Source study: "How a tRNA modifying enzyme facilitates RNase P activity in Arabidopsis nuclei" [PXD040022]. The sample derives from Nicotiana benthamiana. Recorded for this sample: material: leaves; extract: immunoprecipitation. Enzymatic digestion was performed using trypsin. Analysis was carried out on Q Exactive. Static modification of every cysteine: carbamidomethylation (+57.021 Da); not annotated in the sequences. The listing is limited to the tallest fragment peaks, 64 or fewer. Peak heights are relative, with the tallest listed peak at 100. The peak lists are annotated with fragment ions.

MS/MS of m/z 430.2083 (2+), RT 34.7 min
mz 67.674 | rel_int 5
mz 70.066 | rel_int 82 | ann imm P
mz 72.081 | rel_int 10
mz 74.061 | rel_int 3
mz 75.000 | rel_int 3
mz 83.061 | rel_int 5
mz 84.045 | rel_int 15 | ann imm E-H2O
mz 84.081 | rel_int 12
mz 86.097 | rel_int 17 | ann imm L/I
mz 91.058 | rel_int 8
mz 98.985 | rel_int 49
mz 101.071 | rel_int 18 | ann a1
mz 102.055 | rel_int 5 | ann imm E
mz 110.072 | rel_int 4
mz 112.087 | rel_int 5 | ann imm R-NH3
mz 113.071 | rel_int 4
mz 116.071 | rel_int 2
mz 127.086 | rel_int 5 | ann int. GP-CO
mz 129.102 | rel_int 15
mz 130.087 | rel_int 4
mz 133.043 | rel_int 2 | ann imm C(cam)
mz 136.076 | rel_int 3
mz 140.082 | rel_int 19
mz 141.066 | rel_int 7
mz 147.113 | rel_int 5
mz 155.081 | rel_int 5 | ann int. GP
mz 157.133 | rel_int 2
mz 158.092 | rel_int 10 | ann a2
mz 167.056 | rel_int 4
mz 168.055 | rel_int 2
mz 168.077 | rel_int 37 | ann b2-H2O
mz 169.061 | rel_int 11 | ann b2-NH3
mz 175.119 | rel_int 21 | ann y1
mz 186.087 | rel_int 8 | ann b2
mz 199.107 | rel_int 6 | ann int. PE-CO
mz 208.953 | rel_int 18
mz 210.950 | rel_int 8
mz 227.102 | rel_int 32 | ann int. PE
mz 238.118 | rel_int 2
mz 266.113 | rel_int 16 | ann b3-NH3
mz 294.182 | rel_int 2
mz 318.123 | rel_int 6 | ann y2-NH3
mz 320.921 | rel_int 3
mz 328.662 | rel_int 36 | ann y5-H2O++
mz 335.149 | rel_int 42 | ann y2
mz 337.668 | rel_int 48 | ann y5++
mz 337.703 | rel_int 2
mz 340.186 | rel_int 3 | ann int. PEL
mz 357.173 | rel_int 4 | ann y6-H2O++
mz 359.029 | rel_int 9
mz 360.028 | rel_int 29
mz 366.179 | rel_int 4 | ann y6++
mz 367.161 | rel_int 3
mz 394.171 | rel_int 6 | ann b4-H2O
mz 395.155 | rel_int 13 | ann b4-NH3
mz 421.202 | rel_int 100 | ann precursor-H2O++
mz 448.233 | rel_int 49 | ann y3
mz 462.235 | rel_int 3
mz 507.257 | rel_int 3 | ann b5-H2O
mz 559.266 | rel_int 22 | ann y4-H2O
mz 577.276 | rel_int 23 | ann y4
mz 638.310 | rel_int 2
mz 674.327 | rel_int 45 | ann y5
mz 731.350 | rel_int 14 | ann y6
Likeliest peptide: QGPELCR
Chance of being right: 0.99
Molecular formula: C34H58N12O12S | Precursor mass error: +0.3 ppm | Intensity explained: 74% | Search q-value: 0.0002 | Precursor neutral mass: 858.402 Da | Order not fixed by the main ion series: none